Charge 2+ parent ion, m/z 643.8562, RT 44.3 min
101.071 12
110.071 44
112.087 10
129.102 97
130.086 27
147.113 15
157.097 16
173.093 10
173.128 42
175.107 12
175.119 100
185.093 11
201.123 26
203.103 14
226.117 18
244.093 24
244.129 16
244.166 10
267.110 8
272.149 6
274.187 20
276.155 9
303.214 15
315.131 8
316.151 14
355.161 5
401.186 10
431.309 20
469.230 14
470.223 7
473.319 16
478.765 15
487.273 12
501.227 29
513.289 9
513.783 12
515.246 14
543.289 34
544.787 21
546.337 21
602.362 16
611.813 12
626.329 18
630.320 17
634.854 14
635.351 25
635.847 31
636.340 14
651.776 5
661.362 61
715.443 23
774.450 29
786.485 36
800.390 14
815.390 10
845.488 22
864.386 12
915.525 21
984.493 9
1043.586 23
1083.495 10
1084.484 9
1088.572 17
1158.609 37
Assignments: 175.12 [y1+], 303.21 [y2+], 473.32 [y4+], 602.36 [y5+], 715.44 [y6+], 786.49 [y7+], 915.53 [y8+], 1043.59 [y9+], 1158.61 [y10+], 244.13 [b2+], 501.23 [b4+], 984.49 [b9+], 513.29 [y9-H2O++], 513.78 [y9-NH3++], 226.12 [b2-H2O+], 355.16 [b3-NH3+], 634.85 [precursor-H2O++], 635.35 [precursor-NH3++], 101.07 [imm. Q], 112.09 [imm. R-NH3], 635.85 [precursor-NH3++ isotope]
Candidate: KDQEALEAVKR (0.99)
Modified residues: none; Molecular formula: C54H95N17O19; Calculated monoisotopic mass: 1285.6990 Da; Error: -0.9 ppm; Cleavages seen: 9 of 10; Order not shown by the fragments: A8-V9

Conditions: Source species: Homo sapiens. Sample details: strain: primary erythroid progenitor (CFU-E) cells; material: whole cell lysate; clinical group: healthy donor; treatment: unstimulated, growth factor deprived; method: label-free LC-MS/MS, Q Exactive. Digest: trypsin. Fragmentation | HCD.